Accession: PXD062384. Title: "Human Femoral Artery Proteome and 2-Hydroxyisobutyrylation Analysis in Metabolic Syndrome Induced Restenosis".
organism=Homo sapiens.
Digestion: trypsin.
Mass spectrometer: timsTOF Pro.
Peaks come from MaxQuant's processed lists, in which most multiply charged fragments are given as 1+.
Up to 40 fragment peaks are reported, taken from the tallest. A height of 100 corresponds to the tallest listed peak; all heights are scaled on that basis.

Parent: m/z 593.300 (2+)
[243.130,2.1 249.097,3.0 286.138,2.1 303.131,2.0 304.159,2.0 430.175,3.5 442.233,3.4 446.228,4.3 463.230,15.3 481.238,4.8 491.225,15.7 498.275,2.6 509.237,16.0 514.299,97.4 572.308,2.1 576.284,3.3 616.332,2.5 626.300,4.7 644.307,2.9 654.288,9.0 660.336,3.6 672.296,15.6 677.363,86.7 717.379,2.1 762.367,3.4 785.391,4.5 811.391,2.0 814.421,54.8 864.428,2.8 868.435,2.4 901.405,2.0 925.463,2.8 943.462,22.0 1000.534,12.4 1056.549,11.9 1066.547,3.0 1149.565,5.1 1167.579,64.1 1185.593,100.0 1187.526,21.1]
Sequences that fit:
  ELEHYPLER: 99%
Modified residues: none
Chemical formula: C53H80N14O17
Intensity explained: 75%
Cleavages seen: 6 of 8
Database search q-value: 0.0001
Organism: Homo sapiens
Measured neutral mass: 1184.585 Da
Peaks accounted for: 1185.593 [parent+]; 514.299 [y4+]; 677.363 [y5+]; 814.421 [y6+]; 943.462 [y7+]; 509.237 [b4+]; 491.225 [b4-H2O+]; 672.296 [b5+]; 463.230 [y7-H2O++]; 1056.549 [y8+]; 654.288 [b5-H2O+]; 481.238 [a4+]; 660.336 [y5-NH3+]; 430.175 [int(EHY)]; 644.307 [a5+]; 864.428 [b7-H2O+]; 925.463 [y7-H2O+]; 304.159 [y2+]